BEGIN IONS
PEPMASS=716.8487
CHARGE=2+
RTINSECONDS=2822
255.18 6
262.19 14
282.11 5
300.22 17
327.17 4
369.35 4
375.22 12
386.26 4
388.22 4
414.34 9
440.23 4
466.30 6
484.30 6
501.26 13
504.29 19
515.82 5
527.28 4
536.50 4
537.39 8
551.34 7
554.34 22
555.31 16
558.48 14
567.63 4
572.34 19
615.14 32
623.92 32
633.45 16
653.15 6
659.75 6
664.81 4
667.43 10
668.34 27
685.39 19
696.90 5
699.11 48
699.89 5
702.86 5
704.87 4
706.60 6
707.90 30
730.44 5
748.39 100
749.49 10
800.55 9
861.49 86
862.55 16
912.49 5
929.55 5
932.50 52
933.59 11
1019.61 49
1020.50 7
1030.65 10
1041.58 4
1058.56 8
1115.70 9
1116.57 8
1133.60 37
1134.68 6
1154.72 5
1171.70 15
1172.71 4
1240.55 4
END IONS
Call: DALNSAIDEELSR
Match confidence: very strong
PTMs: none | Elemental formula: C58H97N17O25 | Mass error: -0.9 ppm | Protein: Pyruvate dehydrogenase E1 component subunit beta (Tb03.30P12.440, Q57ZD2) | Residues: 27-39 | Taxon: Trypanosoma brucei | Neutral mass: 1431.683 Da | Order not fixed by the main ion series: D1-A2, S12-R13
Assignments:
262.19	y2
282.11	b3-H2O
300.22	b3
375.22	y3
386.26	a4
414.34	b4
484.30	b5-NH3
501.26	b5
504.29	y4
554.34	b6-H2O
558.48	y10-H2O++
572.34	b6
623.92	y11++
633.45	y5
667.43	b7-H2O
668.34	b7-NH3
685.39	b7
707.90	precursor-H2O++
730.44	y6-H2O
748.39	y6
749.49	y6 isotope
800.55	b8
861.49	y7
862.55	y7 isotope
912.49	b9-NH3
929.55	b9
932.50	y8
933.59	y8 isotope
1019.61	y9
1020.50	y9 isotope
1041.58	b10-NH3
1058.56	b10
1133.60	y10
1134.68	y10 isotope
1171.70	b11
1172.71	b11 isotope
1240.55	b12-H2O

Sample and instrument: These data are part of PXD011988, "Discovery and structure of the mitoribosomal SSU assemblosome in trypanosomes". Organism(s): Trypanosoma brucei brucei TREU927. Protein digestion was performed with trypsin. The mass spectrometer used for acquisition was LTQ Orbitrap Elite. Fragment tolerance: 0.5 m/z.